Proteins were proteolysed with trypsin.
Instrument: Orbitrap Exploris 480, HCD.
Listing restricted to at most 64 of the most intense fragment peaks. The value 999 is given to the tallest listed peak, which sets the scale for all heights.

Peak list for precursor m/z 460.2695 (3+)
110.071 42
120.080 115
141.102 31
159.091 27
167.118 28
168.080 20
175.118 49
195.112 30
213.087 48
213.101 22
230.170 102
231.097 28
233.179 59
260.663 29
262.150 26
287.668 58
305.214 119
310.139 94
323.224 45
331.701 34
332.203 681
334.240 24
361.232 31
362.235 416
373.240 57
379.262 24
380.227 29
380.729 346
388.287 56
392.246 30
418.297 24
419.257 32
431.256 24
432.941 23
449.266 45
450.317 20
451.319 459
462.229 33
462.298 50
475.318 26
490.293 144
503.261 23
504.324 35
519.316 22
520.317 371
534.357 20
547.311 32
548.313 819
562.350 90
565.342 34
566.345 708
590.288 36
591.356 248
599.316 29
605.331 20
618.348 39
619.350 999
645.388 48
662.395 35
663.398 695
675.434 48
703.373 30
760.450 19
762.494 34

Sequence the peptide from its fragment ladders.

In neutral form, the 3+ precursor at m/z 460.2695 has a mass of 1377.787 Da.

Series: y; read from: C-terminus; start: water plus a proton (19.018):
y1 451.319: +432.301 = K(+304.21)
y2 566.345: +115.026 = D
y3 663.398: +97.053 = P
y4 760.450: +97.052 = P
Remaining mass between the last y ion and MH+: 618.34 = maybe Q + W, after taking off the terminal +304.21; order not shown

b series, N-terminal residue first, counted from a proton (1.007):
b1 362.235: +361.228 = G with the terminal +304.21
b2 548.313: +186.078 = W
b3 619.350: +71.037 = A

Result: [+304.2071]-GWAPPDK[+304.2071], 1377.790 Da (calculated).

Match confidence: firm, 99%
Explained peaks: {"b3": 619.350, "b2": 548.313, "y2": 566.345, "y3": 663.398, "y3++": 332.203, "y1": 451.319, "b1": 362.235, "a2": 520.317, "y4++": 380.729, "a3": 591.356, "whole tag": 305.214, "int. PPD": 310.139, "y3-H2O": 645.388, "int. PD": 213.087, "int. PP": 195.112, "int. PP-CO": 167.118, "imm W": 159.091, "a1": 334.240, "y4": 760.450}